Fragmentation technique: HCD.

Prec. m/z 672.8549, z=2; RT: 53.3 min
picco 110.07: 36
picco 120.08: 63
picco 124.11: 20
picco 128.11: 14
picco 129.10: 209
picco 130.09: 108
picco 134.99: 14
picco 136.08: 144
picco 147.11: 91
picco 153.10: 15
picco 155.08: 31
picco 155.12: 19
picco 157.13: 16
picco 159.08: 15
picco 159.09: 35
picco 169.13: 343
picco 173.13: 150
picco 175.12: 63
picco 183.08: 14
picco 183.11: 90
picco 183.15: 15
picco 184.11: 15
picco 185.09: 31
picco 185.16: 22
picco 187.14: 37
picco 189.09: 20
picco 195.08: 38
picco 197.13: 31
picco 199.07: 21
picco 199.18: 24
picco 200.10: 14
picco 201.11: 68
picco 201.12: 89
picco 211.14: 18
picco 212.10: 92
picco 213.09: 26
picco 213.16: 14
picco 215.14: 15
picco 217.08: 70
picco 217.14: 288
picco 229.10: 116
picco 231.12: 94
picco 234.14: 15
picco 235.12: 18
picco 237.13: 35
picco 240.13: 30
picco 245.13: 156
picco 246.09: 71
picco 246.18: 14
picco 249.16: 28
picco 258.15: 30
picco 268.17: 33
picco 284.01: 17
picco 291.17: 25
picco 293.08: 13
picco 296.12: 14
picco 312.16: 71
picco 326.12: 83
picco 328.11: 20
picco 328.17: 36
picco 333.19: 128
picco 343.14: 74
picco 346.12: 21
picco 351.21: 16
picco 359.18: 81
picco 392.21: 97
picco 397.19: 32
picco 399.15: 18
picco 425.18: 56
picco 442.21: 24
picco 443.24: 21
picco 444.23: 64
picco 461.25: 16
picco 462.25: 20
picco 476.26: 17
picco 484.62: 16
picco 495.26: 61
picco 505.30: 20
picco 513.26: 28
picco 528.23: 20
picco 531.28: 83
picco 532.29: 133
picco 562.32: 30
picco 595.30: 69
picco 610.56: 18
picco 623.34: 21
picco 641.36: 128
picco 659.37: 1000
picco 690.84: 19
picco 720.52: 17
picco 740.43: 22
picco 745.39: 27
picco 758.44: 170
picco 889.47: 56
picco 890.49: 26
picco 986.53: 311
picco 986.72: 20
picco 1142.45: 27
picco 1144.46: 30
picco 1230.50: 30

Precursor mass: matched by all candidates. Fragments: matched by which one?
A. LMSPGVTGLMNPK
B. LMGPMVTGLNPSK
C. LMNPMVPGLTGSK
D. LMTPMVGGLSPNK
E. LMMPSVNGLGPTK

C, LMNPMVPGLTGSK. For the b and y ions, the match counts are 2 for A, 3 for B, 12 for C, 3 for D and 2 for E.

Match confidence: 99%
Labelled peaks: {"y7": 659.37, "VP-CO internal": 169.13, "y10": 986.53, "a2": 217.14, "y1-H2O": 129.10, "y8": 758.44, "b2": 245.13, "y7-H2O": 641.36, "PM internal": 229.10, "y1-NH3": 130.09, "y4": 392.21, "NP internal": 212.10, "y1": 147.11, "b3": 359.18, "MNP internal": 343.14, "MN internal": 246.09, "PM-CO internal": 201.11, "y9": 889.47, "LT-CO internal": 187.14, "PMV internal": 328.17, "PGL internal": 268.17, "VP internal": 197.13, "PG internal": 155.08, "y6": 562.32, "PGLTGS internal": 513.26, "y3": 291.17, "NPMV internal": 442.21, "y8-H2O": 740.43, "y5": 505.30, "NP-CO internal": 184.11, "LT internal": 215.14, "y2": 234.14}